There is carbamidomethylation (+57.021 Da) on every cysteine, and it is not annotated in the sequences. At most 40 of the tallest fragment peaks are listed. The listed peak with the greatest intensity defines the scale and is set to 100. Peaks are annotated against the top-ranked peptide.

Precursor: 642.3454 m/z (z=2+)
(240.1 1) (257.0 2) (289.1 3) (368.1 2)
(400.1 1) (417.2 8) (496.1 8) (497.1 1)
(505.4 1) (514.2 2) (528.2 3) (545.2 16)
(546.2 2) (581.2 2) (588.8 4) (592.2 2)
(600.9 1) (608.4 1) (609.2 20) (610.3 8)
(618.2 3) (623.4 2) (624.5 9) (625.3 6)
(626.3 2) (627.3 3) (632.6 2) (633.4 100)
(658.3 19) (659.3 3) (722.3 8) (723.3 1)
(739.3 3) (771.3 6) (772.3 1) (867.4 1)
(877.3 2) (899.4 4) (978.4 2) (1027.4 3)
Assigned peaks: 289.1 = y2, 417.2 = y3, 545.2 = y4, 658.3 = y5, 771.3 = y6, 899.4 = y7, 1027.4 = y8, 514.2 = y8++, 257.0 = b2, 626.3 = b5, 739.3 = b6, 867.4 = b7, 528.2 = y4-NH3, 368.1 = b3-NH3, 496.1 = b4-NH3, 609.2 = b5-NH3, 722.3 = b6-NH3, 633.4 = p-H2O++, 497.1 = b4-NH3 isotope, 546.2 = y4 isotope, 610.3 = b5-NH3 isotope, 659.3 = y5 isotope, 723.3 = b6-NH3 isotope, 772.3 = y6 isotope
Possible sequences: {"QQQQILQQNR": "99%"}
Modifications: none
Formula: C52H90N20O18
Calculated mass: 1282.6742 Da
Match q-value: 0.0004
Precursor neutral mass: 1282.676 Da

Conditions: Recorded for this sample: run type: standard; material: synthetic tryptic peptide pool. Fragmentation was carried out by CID, with Orbitrap Fusion ETD as the instrument. Expect fragment mass errors of up to 0.5 m/z. The peptides are synthetic standards.